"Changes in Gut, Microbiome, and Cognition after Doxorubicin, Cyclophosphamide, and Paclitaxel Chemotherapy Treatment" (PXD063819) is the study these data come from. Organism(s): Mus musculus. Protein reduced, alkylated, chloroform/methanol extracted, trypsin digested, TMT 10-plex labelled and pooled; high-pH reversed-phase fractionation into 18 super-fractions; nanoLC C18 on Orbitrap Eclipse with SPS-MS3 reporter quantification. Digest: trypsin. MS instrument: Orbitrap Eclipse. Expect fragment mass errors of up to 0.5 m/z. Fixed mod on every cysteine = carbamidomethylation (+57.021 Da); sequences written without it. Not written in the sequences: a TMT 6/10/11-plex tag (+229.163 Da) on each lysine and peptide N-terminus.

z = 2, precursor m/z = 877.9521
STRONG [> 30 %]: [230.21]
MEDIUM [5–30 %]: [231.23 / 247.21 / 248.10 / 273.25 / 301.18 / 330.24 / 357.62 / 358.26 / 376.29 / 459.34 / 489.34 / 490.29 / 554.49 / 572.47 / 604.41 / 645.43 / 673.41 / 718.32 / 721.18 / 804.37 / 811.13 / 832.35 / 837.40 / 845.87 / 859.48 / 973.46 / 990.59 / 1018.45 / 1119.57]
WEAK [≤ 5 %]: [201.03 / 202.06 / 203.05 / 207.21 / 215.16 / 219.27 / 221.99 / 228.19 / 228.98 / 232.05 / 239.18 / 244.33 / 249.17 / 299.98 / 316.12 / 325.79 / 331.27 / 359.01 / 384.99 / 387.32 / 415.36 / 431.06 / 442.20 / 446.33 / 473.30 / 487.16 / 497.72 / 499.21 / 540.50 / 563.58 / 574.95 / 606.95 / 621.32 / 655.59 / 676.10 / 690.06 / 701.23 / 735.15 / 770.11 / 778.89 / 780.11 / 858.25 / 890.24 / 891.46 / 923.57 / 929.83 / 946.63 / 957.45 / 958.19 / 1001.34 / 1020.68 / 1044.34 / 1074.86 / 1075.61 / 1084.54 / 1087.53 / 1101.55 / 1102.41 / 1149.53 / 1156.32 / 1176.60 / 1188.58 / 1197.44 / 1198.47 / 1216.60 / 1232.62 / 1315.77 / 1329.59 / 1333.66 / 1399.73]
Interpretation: QMDNNWTLM(ox)K
Probability correct: 0.99
Modified residues: oxidation on M9
Chemical formula: C70[13C]8H125N17[15N]2O22S2
Calculated monoisotopic mass: 1753.8897 Da
Precursor error: -0.0 ppm
Explained intensity: 29%
Protein's organism: Mus musculus
Precursor neutral mass: 1753.890 Da
Stretches of unproven order: none
Annotated peaks:
  376.29 y1
  923.57 y5
  358.26 b1
  489.34 b2
  604.41 b3
  718.32 b4
  832.35 b5
  1018.45 b6
  1119.57 b7
  1232.62 b8
  1101.55 b7-H2O
  1102.41 b7-NH3
  330.24 a1
  804.37 a5
  990.59 a6